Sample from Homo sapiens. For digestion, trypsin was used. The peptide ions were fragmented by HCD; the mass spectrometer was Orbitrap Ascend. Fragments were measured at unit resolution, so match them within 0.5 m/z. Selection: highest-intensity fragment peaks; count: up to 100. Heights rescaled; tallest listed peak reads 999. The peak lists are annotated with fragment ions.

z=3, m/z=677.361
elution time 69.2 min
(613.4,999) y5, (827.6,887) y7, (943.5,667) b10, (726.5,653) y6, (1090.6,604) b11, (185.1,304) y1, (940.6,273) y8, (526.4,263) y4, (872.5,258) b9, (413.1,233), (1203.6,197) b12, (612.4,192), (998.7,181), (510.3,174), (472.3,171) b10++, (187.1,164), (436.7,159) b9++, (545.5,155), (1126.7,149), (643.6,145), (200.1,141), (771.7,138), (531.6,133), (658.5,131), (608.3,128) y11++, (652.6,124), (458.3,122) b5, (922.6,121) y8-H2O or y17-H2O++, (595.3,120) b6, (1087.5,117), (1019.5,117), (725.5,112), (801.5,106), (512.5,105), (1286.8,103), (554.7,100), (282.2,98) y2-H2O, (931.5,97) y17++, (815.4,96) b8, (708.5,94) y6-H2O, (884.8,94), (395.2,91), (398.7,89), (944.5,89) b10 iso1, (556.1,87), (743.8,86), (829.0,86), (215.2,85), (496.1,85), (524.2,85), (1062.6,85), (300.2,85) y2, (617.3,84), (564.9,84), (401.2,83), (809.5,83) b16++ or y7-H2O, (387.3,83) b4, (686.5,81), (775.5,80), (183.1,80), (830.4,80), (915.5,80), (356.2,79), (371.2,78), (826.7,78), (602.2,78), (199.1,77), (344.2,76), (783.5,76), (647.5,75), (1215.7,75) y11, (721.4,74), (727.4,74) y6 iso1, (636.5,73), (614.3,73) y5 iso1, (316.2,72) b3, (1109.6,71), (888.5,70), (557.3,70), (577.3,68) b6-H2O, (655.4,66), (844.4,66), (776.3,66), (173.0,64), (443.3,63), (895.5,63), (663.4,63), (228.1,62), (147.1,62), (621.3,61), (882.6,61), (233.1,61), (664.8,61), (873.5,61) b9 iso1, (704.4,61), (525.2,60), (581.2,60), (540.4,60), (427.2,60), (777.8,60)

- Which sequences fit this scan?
  - APFAAHGYGAFLTLSILDR(+10): 99%

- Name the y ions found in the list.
  y1, y2, y4, y5, y6, y7, y8, y11 and y17.

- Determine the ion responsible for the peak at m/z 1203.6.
  For m/z 1203.6, the assignment is b12: the first 12 residues (APFAAHGYGAFL), charge 1+.

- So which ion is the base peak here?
  m/z 613.4 is y5: the last 5 residues (SILDR), charge 1+.

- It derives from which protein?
  Proteasome subunit beta type-2 (PSMB2, P49721), residues 127 to 145.